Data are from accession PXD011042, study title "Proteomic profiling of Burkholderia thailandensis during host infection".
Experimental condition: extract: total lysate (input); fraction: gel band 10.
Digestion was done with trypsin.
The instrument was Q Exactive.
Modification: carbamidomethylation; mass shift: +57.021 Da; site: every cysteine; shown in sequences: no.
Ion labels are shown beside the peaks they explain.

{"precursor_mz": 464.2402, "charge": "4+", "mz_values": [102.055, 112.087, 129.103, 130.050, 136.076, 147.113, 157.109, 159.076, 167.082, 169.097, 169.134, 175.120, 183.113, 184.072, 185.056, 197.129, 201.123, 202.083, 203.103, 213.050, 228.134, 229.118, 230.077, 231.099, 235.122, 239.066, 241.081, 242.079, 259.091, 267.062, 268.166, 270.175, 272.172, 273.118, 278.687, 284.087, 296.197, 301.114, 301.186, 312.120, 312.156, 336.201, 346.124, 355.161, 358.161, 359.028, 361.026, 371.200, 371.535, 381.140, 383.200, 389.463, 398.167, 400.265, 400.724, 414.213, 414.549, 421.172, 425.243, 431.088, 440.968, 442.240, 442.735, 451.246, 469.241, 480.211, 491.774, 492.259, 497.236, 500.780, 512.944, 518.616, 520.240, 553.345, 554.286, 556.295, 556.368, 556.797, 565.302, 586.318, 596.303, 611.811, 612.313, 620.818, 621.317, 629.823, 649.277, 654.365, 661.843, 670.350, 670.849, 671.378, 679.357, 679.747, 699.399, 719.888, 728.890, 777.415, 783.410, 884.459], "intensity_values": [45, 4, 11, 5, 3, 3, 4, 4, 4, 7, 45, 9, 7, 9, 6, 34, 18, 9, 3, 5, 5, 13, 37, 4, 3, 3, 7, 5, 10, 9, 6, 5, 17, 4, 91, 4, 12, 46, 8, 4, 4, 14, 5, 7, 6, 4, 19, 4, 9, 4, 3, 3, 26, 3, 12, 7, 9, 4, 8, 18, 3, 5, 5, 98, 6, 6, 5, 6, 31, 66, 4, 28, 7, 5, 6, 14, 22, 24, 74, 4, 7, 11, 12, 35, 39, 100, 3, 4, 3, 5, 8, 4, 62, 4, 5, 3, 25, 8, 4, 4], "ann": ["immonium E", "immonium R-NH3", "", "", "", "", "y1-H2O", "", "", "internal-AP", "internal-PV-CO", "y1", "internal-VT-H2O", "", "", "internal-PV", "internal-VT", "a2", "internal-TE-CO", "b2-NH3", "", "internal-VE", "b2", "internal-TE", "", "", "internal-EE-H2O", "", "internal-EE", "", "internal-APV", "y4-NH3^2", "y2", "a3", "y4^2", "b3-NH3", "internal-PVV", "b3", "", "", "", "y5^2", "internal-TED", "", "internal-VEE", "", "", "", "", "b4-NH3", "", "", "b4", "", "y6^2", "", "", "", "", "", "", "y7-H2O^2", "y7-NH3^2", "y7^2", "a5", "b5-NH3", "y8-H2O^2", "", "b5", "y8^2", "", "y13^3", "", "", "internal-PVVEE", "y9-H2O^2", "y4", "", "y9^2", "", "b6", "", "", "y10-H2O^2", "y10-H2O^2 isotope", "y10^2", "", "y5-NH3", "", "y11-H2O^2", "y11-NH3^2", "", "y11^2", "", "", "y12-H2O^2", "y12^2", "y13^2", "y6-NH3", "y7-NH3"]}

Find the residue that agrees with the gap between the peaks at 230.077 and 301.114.
Spacing 71.037 -> alanine (A), residue mass 71.037.

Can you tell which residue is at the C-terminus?
Arginine (R)

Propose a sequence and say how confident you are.
NDAPVVEEVTEDKRPR (confidence 0.99)

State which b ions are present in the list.
b2, b3, b4, b5 and b6.